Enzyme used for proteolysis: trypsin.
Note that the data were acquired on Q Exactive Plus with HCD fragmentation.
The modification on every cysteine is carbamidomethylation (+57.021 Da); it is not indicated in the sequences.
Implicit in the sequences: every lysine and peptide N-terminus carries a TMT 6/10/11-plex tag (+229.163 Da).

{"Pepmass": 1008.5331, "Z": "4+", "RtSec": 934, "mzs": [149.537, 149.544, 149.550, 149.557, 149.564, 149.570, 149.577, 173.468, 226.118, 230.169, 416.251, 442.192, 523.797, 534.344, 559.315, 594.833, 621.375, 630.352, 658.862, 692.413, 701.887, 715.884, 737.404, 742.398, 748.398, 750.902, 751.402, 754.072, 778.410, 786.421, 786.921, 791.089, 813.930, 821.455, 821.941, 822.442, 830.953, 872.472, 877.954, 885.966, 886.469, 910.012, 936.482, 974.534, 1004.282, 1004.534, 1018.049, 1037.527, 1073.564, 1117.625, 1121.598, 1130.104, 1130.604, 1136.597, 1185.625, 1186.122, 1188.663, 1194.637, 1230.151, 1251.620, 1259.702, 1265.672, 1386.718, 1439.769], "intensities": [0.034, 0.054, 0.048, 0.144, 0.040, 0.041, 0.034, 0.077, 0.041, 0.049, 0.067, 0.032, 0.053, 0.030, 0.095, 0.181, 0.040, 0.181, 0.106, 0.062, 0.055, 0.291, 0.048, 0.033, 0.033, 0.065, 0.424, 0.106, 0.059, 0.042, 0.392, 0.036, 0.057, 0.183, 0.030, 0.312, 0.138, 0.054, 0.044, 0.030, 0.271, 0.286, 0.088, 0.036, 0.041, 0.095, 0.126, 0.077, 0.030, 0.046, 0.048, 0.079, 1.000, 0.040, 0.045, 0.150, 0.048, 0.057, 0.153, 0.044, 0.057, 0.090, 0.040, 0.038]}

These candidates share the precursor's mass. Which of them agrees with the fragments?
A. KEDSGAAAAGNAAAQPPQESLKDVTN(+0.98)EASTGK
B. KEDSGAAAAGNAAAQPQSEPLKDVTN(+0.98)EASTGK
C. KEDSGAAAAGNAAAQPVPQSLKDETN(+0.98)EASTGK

Answer: B

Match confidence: almost certain, 99%
Annotation:
226.118 → int(QP)
230.169 → cleaved tag
416.251 → b3++
442.192 → int(PQSE)
523.797 → b6++
534.344 → y3
559.315 → b7++
594.833 → b8++
621.375 → y4
630.352 → b9++
658.862 → b10++
692.413 → y5
715.884 → b11++
742.398 → b12-H2O++
751.402 → b12++
754.072 → y17+++
778.410 → b13-NH3++
786.921 → b13++
813.930 → b14-NH3++
821.455 → y6
822.442 → b14++
877.954 → b15-NH3++
886.469 → b15++
910.012 → y13++
936.482 → y7
974.534 → y14++
1004.282 → parent-NH3++++
1004.534 → parent-NH3++++ iso1
1018.049 → y15++
1037.527 → y8
1073.564 → y16-NH3++
1117.625 → b7
1121.598 → y17-H2O++
1130.604 → y17++
1136.597 → y9
1185.625 → y18-H2O++
1186.122 → y18-NH3++
1188.663 → b8
1194.637 → y18++
1230.151 → y19++
1251.620 → y10
1259.702 → b9
1265.672 → y20++
1386.718 → y23++
1439.769 → b23-NH3++